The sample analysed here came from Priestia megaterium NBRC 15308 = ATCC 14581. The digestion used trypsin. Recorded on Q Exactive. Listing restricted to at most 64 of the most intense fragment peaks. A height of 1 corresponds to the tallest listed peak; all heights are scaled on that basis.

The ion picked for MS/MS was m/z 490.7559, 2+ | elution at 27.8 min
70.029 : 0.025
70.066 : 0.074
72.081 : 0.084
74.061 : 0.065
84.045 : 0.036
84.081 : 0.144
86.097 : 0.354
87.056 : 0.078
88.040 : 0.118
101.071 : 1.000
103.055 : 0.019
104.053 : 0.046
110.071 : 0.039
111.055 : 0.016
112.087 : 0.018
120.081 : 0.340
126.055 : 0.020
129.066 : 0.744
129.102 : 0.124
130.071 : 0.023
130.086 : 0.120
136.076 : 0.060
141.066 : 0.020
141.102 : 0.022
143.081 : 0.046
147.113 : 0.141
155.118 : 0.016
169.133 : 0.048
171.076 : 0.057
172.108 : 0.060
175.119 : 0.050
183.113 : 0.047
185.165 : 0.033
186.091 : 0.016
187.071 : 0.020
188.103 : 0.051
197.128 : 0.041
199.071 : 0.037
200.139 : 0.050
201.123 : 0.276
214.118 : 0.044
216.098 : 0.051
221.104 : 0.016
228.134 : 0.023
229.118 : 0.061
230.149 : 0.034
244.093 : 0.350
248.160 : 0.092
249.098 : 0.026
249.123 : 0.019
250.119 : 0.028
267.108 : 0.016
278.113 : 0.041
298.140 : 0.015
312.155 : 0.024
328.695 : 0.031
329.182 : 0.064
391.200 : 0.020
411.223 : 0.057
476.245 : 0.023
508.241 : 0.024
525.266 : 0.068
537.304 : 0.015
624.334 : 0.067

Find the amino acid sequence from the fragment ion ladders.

The precursor m/z of 490.7559 at charge 2+ translates to a neutral mass of 979.497 Da.

With water plus a proton (19.018) as the starting point, the y ladder from the C-terminus reads:
y1 147.113: +128.095 = K
y2 248.160: +101.047 = T
y3 411.223: +163.063 = Y
y4 525.266: +114.043 = N
y5 624.334: +99.068 = V
Subtracting the last y ion from MH+: 356.17 = an unassigned stretch

b series read N-terminus first; origin at a proton (1.007):
b ion 129.066: +128.059 = maybe Q, or A + G; order not shown
b ion 244.093: +115.027 = D

Given the precursor mass, the b ion at 244.093 and the y ion at 624.334 break bonds that are 113.08 apart: L/I

Together the steps give [128.059]DLVNYTK, with each open stretch written as its mass. I and L are not distinguished.

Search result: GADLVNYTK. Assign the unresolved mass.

GA weighs 128.059, for the gap of 128.059.
Its calculated mass is 979.497 Da, and the precursor gives 979.497.

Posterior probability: 99%
Fragment ions: 72.081 -> Imm-V; 74.061 -> Imm-T; 84.081 -> Imm-K-NH3; 86.097 -> Imm-L/I; 87.056 -> Imm-N; 88.040 -> Imm-D; 101.071 -> a2; 111.055 -> b2-H2O; 129.066 -> b2; 129.102 -> y1-H2O; 130.071 -> b2 iso1; 130.086 -> y1-NH3; 136.076 -> Imm-Y; 147.113 -> y1; 187.071 -> internal-AD; 201.123 -> internal-DL-CO; 214.118 -> internal-VN; 216.098 -> a3; 229.118 -> internal-DL; 230.149 -> y2-H2O; 244.093 -> b3; 248.160 -> y2; 250.119 -> internal-NY-CO; 278.113 -> internal-NY; 411.223 -> y3; 508.241 -> y4-NH3; 525.266 -> y4; 624.334 -> y5